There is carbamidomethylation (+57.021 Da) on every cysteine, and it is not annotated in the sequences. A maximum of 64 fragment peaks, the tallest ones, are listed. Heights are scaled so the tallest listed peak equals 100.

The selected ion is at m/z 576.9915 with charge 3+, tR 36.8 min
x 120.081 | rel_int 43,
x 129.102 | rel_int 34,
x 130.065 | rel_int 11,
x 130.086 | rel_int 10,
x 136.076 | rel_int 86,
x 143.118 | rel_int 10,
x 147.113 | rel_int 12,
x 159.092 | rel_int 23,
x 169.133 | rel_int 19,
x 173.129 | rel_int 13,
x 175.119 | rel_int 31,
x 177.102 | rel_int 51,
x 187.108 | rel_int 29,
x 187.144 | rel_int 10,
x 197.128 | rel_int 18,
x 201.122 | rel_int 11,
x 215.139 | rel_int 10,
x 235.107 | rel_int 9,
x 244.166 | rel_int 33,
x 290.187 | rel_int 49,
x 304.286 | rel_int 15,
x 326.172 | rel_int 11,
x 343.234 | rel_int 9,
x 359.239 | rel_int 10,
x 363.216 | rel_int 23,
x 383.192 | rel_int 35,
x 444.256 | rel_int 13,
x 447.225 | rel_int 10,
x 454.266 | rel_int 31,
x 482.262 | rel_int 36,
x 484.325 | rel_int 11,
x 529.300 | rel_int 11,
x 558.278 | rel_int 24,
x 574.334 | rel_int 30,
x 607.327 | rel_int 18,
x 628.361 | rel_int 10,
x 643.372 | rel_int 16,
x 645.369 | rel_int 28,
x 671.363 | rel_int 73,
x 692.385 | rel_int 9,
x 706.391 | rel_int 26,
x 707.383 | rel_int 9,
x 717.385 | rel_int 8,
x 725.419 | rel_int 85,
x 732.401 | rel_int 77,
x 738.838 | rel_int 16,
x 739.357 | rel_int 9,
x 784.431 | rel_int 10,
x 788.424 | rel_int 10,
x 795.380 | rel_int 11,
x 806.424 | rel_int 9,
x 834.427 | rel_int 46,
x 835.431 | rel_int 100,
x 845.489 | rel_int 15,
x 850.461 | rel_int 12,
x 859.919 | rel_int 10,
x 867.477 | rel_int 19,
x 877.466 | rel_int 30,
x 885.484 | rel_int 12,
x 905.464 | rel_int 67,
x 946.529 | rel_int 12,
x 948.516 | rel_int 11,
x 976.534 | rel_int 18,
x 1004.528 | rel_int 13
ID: RAWSGIYAVPVEGVPK
ID confidence: fairly high, 90%
PTMs: none
Calculated mass: 1727.9359 Da
Mass error: +9.7 ppm
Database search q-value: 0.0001
Observed mass: 1727.953 Da
Residues the ladder does not order: R1-G5, E12-G13
Peak assignments: y1-H2O at 129.10; y1-NH3 at 130.09; immonium Y at 136.08; y1 at 147.11; immonium W at 159.09; y2 at 244.17; internal PVE at 326.17; y3 at 343.23; y7++ at 363.22; internal PVEG at 383.19; internal PVEGV at 482.26; y5 at 529.30; b5 at 558.28; y6 at 628.36; a6 at 643.37; b6 at 671.36; y7 at 725.42; b7 at 834.43; a8 at 877.47; b8 at 905.46; a9 at 976.53; b9 at 1004.53

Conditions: The sample originates from Toxoplasma gondii GT1. Sample details: material: tachyzoites. Enzyme used for proteolysis: trypsin. Instrument | Q Exactive.